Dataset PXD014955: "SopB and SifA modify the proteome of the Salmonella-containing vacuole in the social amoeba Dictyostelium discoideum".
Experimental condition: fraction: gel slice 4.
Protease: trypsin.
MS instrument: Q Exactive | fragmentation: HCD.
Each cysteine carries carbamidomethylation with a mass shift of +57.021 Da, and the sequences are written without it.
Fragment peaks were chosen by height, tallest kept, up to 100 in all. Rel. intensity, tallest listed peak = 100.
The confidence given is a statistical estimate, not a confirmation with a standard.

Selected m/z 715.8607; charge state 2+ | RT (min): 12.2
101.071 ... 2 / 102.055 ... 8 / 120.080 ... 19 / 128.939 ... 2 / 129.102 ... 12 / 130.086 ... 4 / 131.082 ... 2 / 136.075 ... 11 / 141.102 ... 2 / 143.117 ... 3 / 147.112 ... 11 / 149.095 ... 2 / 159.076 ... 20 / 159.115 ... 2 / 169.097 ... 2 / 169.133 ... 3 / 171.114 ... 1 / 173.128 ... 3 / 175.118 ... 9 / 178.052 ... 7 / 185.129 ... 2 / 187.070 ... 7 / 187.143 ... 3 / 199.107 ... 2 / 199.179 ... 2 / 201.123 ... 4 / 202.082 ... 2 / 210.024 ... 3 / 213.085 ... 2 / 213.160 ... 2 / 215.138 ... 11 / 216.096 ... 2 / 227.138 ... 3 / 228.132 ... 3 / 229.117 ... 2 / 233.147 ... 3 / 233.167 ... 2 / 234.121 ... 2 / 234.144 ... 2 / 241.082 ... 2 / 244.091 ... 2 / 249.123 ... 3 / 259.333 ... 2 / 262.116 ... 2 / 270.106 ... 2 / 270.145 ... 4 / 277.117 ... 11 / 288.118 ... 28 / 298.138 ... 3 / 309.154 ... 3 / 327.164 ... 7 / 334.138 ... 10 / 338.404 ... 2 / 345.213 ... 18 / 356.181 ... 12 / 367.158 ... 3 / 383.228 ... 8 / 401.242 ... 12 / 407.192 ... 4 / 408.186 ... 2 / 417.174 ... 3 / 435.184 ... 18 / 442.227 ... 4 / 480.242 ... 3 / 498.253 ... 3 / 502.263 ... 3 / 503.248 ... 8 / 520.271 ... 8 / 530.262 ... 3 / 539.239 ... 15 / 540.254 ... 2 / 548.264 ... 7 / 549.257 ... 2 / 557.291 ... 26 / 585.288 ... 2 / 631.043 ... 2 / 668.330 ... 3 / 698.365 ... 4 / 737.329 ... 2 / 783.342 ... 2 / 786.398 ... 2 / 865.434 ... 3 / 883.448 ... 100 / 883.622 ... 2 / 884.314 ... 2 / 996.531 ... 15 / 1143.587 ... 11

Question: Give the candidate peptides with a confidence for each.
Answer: TGEFLPTQPDPTK (confident)

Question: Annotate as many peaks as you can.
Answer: 101.07 (immonium Q) | 102.06 (immonium E) | 120.08 (immonium F) | 129.10 (y1-H2O) | 130.09 (y1-NH3) | 131.08 (a2) | 147.11 (y1) | 159.08 (b2) | 171.11 (int PT-CO) | 187.07 (int GE) | 199.11 (int PT) | 213.09 (int PD) | 249.12 (int EF-CO) | 270.11 (b3-H2O) | 277.12 (int EF) | 288.12 (b3) | 309.15 (int PTQ-H2O) | 327.16 (int PTQ) | 334.14 (int GEF) | 345.21 (y3) | 407.19 (a4) | 417.17 (b4-H2O) | 435.18 (b4) | 442.23 (y8^2+) | 520.27 (a5) | 530.26 (b5-H2O) | 548.26 (b5) | 557.29 (y5) | 786.40 (y7) | 865.43 (y8-H2O) | 883.45 (y8) | 996.53 (y9)

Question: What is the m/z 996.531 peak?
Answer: The peak at m/z 996.531 belongs to y9, i.e. the last 9 residues (LPTQPDPTK), charge 1+.